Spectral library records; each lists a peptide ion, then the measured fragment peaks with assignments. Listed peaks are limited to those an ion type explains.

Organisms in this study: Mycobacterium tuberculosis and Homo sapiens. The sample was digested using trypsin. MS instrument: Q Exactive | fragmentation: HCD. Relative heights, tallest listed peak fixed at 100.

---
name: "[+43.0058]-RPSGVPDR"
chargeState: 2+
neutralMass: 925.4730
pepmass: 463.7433
MZ: [112.087,157.108,158.092,175.118,200.114,368.178,370.172,387.198,455.231,630.320,709.362,727.371,735.342,752.364]
rel_int: [15.09,10.36,17.58,100.00,16.32,11.23,16.20,12.36,29.81,14.84,16.16,27.05,12.19,9.70]
ion: ["Imm-R-NH3","y1-H2O","y1-NH3","y1","b1","b7-NH3(2+)","y3-NH3","y3","precursor-NH3(2+)","y6","y7-H2O","y7","b7-NH3","b7"]
Probability correct: 0.85